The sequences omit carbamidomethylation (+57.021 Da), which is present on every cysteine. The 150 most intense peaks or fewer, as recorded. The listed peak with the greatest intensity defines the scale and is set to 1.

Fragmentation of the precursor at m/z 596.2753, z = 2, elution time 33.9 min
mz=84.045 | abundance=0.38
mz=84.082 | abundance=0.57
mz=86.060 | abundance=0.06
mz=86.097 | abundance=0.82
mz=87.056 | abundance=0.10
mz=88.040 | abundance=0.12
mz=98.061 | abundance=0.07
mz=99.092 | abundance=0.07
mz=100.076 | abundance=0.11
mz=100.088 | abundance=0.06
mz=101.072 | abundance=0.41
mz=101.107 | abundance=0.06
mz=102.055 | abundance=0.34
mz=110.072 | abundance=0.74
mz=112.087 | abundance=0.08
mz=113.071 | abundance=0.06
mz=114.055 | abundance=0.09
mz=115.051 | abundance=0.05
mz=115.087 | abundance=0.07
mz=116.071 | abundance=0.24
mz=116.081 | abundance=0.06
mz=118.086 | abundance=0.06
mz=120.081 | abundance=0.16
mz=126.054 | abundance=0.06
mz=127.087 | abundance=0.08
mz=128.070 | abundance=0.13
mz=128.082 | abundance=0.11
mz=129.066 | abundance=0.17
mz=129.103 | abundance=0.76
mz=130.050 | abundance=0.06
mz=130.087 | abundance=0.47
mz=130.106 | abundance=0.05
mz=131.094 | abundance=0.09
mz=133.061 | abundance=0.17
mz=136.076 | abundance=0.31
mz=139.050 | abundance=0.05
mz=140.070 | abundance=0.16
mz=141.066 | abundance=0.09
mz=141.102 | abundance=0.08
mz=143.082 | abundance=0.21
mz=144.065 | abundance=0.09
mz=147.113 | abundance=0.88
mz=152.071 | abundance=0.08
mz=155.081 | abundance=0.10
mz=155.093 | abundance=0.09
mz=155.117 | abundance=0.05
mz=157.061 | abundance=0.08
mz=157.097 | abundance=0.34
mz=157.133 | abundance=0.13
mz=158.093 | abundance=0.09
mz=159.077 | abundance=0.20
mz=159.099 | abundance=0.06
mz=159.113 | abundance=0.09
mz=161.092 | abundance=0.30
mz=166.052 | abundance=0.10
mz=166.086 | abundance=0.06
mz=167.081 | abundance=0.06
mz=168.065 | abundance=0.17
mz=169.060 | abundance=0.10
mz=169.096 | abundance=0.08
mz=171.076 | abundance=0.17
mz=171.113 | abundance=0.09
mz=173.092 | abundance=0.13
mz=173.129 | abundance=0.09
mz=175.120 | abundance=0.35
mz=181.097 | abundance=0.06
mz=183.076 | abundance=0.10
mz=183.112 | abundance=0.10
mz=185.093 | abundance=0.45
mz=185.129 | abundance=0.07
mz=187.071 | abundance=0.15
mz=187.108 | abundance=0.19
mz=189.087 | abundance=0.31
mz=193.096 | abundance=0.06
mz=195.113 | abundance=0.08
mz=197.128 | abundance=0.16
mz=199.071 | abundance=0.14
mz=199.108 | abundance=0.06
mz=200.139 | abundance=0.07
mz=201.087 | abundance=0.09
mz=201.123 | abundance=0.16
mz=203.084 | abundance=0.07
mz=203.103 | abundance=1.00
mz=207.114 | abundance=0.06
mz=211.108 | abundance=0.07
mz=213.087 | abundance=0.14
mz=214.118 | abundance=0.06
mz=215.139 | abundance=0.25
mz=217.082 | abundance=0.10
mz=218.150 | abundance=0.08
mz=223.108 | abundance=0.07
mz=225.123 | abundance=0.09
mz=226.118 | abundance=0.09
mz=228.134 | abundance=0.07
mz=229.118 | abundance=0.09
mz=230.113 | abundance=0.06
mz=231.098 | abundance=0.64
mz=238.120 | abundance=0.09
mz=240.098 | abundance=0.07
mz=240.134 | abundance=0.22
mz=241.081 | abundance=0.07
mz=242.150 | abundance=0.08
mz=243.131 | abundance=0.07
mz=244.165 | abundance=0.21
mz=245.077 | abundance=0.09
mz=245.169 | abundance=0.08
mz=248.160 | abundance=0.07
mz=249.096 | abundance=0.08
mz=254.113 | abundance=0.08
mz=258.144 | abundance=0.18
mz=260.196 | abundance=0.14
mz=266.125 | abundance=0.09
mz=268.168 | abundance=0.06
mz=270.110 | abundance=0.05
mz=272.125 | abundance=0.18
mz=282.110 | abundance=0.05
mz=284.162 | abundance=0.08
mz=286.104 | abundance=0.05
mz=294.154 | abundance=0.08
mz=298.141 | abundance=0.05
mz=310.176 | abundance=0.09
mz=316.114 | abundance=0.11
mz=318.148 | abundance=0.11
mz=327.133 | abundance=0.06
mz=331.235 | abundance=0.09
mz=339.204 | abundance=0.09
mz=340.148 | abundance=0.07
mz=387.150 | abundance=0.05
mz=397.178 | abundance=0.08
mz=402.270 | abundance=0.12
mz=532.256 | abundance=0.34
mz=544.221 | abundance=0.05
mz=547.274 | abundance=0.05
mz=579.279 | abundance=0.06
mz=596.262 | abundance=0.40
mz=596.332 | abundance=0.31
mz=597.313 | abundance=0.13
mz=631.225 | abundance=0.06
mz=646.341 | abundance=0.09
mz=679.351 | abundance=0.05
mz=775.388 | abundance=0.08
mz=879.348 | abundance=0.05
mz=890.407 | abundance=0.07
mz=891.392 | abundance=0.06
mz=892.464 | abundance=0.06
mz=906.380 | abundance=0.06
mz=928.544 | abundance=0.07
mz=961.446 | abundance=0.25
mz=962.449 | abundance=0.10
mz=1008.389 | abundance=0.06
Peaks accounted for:
147.113: y1 +K
260.196: y2 +L
331.235: y3 +A
402.270: y4 +A
646.341: y6 +DE
775.388: y7 +E
890.407: y8 +D
961.446: y9 +A
231.098: b2 +TE
129.103: y1-H2O
130.087: y1-NH3
213.087: b2-H2O
203.103: a2
254.113: int(EAA-H2O)
272.125: int(EAA)
316.114: int(EAD)
387.150: int(DEAA)
84.045: immonium E-H2O
84.082: immonium K-NH3
86.097: immonium L/I
88.040: immonium D
101.107: immonium K
102.055: immonium E
130.106: y1-H2O 13C
962.449: y9 13C
Best match: TEADEDEAALK (99%)
Modified residues: none
Chemical formula: C48H78N12O23
Calculated mass: 1190.5303 Da
Precursor error: +4.8 ppm
Matched intensity: 34%
Bonds covered: 8 of 10
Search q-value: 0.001
Protein: Smu-2 suppressor of mec-8 and unc-52 protein (smu-2, Q9N4U5)
Protein positions: 72-82
Observed mass: 1190.536 Da
Residues whose order the peaks leave open: T1-E2, D6-E7

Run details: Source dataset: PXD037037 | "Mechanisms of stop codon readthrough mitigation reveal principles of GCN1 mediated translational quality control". Species in the dataset: Caenorhabditis elegans and Homo sapiens. Protease: trypsin. Fragmentation was carried out by HCD, with Q Exactive HF as the instrument.